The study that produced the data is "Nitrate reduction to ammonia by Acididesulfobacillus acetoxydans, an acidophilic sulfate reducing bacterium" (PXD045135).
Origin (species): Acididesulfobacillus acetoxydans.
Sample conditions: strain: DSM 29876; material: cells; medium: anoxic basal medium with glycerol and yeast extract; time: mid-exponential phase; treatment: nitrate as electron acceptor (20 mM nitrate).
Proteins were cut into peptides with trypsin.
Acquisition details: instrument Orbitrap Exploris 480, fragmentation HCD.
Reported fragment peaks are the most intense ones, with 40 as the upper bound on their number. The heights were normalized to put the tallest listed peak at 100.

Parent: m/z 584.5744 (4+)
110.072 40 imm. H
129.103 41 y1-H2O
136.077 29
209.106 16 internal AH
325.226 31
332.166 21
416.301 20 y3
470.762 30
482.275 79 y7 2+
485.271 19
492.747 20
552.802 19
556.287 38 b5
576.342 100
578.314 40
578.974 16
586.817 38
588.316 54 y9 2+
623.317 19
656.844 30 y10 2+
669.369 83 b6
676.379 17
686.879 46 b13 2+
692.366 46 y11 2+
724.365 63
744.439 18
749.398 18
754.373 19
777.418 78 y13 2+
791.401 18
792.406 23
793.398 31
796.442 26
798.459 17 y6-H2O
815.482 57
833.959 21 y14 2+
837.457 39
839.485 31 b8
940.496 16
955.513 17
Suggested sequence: QRAEALIGIAHPDFREDLRK (probable, 90%)
Formula: C102H167N33O30
Monoisotopic mass: 2334.2557 Da
Matched intensity: 46%
Cleavages seen: 9 of 19
Protein match: 4-hydroxybutyrate coenzyme A transferase (DEACI_1118, A0A8S0Y2A6)
Taxon: Acididesulfobacillus acetoxydans
Observed mass: 2334.268 Da
Residues whose order the peaks leave open: Q1-A5, P12-D13, F14-D17, L18-K20